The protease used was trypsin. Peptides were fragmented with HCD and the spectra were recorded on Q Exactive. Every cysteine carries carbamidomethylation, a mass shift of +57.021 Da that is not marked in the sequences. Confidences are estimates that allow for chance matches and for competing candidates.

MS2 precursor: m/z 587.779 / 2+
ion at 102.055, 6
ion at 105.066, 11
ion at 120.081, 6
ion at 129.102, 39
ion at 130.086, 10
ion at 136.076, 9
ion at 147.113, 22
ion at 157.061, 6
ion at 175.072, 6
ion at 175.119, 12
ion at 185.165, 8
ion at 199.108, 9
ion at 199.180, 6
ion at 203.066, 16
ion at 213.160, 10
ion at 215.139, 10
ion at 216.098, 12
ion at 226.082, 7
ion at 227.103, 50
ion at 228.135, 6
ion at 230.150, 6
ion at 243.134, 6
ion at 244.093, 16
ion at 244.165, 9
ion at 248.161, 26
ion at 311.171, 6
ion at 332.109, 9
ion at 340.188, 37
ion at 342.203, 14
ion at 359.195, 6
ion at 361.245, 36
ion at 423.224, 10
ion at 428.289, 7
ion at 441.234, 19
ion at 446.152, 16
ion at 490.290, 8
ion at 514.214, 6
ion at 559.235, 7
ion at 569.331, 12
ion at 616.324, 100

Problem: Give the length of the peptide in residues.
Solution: Length: 11 residues.

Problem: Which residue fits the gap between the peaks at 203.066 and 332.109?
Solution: The two peaks differ by 129.043; this matches glutamate (E), residue mass 129.043.

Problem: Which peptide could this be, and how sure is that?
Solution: SDENIPGGVMR
Posterior probability: 98%

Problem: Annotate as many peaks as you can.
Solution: [(175.119, "y1 +R"), (616.324, "y6"), (203.066, "b2 +SD"), (332.109, "b3 +E"), (446.152, "b4 +N"), (559.235, "b5 +I"), (175.072, "a2"), (311.171, "int(PGGV)"), (102.055, "imm(E)")]

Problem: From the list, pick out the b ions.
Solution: b2, b3, b4 and b5.

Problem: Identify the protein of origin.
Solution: Carboxypeptidase D (CPD, O75976, Homo sapiens), residues 1144 to 1154; number of other genes with the same peptide: 1.